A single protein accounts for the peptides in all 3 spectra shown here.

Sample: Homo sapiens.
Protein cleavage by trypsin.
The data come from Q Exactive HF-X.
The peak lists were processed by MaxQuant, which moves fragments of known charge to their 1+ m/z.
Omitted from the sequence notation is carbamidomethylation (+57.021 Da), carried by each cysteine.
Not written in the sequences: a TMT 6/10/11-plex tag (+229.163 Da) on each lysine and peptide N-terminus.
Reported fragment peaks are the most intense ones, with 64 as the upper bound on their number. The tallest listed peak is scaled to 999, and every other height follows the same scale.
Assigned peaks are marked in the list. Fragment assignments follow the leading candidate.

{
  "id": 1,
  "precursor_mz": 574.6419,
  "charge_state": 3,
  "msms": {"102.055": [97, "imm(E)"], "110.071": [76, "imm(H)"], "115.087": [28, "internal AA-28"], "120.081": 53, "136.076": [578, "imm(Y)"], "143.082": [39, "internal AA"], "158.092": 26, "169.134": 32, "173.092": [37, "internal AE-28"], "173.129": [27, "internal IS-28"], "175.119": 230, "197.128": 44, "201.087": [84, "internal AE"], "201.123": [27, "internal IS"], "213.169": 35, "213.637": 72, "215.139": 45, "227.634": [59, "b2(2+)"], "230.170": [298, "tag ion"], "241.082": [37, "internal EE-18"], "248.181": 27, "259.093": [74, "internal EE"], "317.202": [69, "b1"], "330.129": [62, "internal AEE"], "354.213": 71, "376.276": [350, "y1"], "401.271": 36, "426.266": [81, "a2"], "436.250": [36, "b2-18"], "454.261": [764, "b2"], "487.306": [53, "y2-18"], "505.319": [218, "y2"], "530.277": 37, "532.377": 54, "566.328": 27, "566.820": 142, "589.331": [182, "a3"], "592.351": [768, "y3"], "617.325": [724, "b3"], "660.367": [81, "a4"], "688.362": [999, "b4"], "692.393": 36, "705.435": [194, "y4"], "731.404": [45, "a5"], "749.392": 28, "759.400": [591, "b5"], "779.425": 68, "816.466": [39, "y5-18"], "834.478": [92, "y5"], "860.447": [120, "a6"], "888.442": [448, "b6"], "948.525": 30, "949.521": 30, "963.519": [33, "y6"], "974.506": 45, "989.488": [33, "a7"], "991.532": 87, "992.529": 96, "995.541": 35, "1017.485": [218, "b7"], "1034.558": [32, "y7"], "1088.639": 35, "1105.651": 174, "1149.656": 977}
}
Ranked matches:
* SHYAAEEISEK (confident, 99%)

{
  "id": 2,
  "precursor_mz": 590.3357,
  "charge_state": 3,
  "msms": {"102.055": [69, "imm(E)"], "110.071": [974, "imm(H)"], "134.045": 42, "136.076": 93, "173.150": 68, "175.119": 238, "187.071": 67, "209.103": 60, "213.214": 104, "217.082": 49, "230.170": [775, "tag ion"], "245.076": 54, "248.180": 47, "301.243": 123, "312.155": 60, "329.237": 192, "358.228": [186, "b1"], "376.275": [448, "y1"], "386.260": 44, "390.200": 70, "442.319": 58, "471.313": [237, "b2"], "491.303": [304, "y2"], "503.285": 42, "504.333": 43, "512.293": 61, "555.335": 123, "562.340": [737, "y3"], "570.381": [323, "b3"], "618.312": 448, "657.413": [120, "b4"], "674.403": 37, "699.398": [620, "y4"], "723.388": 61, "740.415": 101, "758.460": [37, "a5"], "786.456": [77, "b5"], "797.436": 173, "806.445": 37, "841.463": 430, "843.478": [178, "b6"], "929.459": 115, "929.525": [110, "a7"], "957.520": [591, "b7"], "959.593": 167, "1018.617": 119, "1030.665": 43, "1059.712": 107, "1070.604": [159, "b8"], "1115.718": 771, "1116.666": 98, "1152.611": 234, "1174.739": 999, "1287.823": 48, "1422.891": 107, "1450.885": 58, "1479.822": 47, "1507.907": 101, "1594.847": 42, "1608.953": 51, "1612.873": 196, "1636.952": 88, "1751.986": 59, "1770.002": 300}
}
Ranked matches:
* QLVSEGNIHADK (confident, 99%)

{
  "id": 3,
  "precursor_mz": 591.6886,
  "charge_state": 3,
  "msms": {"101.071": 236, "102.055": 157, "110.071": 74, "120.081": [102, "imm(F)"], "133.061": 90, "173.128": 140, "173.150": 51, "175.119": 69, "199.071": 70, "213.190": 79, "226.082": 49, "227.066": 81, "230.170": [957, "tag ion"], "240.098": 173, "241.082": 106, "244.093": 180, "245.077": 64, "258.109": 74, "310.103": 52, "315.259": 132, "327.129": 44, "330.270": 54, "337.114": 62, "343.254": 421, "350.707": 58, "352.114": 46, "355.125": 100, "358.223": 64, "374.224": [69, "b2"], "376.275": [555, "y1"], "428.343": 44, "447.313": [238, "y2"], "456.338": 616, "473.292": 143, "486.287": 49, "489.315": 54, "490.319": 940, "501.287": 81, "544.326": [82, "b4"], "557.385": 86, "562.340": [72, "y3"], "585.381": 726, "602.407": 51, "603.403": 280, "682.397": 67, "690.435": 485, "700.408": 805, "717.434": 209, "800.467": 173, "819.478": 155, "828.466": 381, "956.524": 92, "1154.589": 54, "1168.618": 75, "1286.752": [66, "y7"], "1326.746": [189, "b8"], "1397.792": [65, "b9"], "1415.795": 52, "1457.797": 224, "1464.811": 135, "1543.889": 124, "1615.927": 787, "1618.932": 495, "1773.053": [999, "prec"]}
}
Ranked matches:
* GSLGFYKDAK (confident, 99%)

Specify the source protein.
Spectrin beta chain, non-erythrocytic 2 (SPTBN2, O15020).